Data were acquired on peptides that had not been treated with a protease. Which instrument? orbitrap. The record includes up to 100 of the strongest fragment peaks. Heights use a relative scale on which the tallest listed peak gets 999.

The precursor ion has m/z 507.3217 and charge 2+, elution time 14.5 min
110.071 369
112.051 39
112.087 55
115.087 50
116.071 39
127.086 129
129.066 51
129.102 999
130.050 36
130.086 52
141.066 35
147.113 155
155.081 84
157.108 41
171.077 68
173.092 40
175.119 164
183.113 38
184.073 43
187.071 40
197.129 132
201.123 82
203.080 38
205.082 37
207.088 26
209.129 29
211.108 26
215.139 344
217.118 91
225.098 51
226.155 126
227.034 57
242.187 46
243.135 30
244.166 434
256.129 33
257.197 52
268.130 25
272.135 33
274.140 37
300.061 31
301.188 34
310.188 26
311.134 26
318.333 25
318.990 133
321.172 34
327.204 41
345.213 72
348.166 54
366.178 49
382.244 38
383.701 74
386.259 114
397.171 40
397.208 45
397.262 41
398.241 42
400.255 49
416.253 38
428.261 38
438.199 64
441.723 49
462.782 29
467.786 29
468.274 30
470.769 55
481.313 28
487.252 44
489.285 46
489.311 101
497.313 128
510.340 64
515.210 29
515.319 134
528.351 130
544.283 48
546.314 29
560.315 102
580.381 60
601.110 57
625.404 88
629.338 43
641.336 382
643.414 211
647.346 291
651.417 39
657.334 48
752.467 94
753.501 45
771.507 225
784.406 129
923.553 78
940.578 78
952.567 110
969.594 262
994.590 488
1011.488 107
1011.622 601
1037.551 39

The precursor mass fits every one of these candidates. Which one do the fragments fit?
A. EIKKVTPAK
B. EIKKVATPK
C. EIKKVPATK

B

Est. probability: 99%
Assignments:
  129.102 y1-H2O
  244.166 y2
  215.139 a2
  771.507 y7
  643.414 y6
  147.113 y1
  515.319 y5
  497.313 y5-H2O
  226.155 y2-H2O
  386.259 y7(2+)
  752.467 b7-H2O
  625.404 y6-H2O
  345.213 y3
  580.381 b5-H2O
  130.086 y1-NH3
  400.255 internal-KVAT
  753.501 y7-H2O
  398.241 y4-H2O
  327.204 y3-H2O
  651.417 b6-H2O
  416.253 y4
  243.135 b2
  481.313 b4-H2O